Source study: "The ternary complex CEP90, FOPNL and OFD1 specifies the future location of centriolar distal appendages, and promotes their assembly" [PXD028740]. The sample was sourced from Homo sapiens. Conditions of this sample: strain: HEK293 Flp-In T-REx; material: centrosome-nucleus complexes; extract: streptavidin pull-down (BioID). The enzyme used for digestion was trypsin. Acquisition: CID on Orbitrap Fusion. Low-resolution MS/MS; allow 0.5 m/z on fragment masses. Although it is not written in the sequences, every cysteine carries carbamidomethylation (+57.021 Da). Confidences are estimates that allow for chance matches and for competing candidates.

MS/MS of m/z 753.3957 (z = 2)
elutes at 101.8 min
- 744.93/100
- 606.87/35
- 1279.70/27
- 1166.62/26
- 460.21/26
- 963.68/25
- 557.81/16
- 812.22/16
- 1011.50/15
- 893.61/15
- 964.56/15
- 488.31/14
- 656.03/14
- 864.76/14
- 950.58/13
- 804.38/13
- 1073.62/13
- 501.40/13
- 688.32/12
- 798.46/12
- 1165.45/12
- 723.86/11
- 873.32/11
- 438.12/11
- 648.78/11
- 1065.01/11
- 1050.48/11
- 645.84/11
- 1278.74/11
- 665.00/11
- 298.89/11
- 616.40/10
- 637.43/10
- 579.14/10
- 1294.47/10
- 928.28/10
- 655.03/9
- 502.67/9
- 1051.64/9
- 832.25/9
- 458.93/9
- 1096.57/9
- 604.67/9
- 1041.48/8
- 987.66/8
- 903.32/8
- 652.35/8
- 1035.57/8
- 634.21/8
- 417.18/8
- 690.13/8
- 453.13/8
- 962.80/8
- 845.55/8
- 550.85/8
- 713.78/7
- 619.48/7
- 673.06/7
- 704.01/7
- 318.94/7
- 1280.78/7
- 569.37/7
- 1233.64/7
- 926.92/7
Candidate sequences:
* QVLDSAFEQLDIK (0.99)
Modifications: none | Molecular formula: C67H108N16O23 | Error: -0.3 ppm | Matched intensity: 16% | Bonds covered: 6 of 12 | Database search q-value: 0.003 | Observed mass: 1504.777 Da | Stretches of unproven order: Q1-V2, A6-E8, L10-K13
Fragment annotation:
- 744.93/100 ?
- 606.87/35 ?
- 1279.70/27 ?
- 1166.62/26 ?
- 460.21/26 ?
- 963.68/25 y8
- 557.81/16 ?
- 812.22/16 ?
- 1011.50/15 ?
- 893.61/15 ?
- 964.56/15 y8 isotope
- 488.31/14 y4
- 656.03/14 ?
- 864.76/14 ?
- 950.58/13 ?
- 804.38/13 ?
- 1073.62/13 ?
- 501.40/13 ?
- 688.32/12 ?
- 798.46/12 ?
- 1165.45/12 y10
- 723.86/11 ?
- 873.32/11 b8-NH3
- 438.12/11 b4-H2O
- 648.78/11 ?
- 1065.01/11 ?
- 1050.48/11 y9
- 645.84/11 ?
- 1278.74/11 y11
- 665.00/11 ?
- 298.89/11 ?
- 616.40/10 y5
- 637.43/10 ?
- 579.14/10 ?
- 1294.47/10 ?
- 928.28/10 ?
- 655.03/9 ?
- 502.67/9 ?
- 1051.64/9 y9 isotope
- 832.25/9 ?
- 458.93/9 ?
- 1096.57/9 ?
- 604.67/9 ?
- 1041.48/8 ?
- 987.66/8 ?
- 903.32/8 ?
- 652.35/8 ?
- 1035.57/8 ?
- 634.21/8 ?
- 417.18/8 ?
- 690.13/8 ?
- 453.13/8 ?
- 962.80/8 ?
- 845.55/8 ?
- 550.85/8 ?
- 713.78/7 ?
- 619.48/7 ?
- 673.06/7 ?
- 704.01/7 ?
- 318.94/7 ?
- 1280.78/7 ?
- 569.37/7 ?
- 1233.64/7 ?
- 926.92/7 ?